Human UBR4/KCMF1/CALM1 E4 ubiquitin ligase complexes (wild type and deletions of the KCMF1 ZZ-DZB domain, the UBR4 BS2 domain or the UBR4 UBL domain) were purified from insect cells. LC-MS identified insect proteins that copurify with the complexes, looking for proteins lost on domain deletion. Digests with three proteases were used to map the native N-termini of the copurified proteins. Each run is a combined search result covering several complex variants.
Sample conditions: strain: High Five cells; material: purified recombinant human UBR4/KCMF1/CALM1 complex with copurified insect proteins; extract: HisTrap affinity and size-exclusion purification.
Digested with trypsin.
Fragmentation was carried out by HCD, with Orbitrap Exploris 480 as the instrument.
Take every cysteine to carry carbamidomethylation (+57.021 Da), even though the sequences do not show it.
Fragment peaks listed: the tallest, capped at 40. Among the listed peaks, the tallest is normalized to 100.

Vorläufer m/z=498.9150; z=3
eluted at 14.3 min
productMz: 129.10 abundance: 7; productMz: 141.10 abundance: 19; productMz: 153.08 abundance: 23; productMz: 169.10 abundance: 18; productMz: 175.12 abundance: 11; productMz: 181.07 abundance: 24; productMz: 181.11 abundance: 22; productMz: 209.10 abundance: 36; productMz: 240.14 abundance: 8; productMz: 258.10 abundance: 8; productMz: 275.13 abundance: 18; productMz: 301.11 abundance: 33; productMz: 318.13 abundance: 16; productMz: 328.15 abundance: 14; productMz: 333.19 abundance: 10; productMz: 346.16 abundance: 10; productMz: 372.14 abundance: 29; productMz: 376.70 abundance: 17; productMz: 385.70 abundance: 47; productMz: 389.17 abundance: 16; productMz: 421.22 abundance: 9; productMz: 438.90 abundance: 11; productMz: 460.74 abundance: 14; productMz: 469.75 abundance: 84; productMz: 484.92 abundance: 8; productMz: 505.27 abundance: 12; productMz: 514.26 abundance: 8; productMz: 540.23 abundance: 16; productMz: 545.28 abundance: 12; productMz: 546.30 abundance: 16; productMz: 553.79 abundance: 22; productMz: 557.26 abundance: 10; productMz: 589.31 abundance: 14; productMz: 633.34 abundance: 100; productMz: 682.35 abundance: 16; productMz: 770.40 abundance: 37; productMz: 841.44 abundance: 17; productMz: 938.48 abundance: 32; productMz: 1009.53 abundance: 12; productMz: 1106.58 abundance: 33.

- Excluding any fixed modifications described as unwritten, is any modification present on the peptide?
  Yes, this peptide carries carbamylation on the N-terminus.

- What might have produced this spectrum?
  (carb)-HHAPAPAHSNVSAR - strong, 85%; alternatively other - very weak, 15%

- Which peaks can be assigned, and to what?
  m/z 175.12: y1
m/z 333.19: y3
m/z 546.30: y5
m/z 633.34: y6
m/z 770.40: y7
m/z 385.70: y7^2
m/z 841.44: y8
m/z 421.22: y8^2
m/z 938.48: y9
m/z 469.75: y9^2
m/z 1009.53: y10
m/z 505.27: y10^2
m/z 1106.58: y11
m/z 553.79: y11^2
m/z 589.31: y12^2
m/z 438.90: y13^3
m/z 181.07: b1
m/z 318.13: b2
m/z 389.17: b3
m/z 557.26: b5
m/z 376.70: y7-18^2
m/z 460.74: y9-18^2
m/z 545.28: y11-17^2
m/z 153.08: a1
m/z 141.10: internal AP-28
m/z 169.10: internal AP
m/z 181.11: internal HA-28
m/z 209.10: internal HA
m/z 240.14: internal APA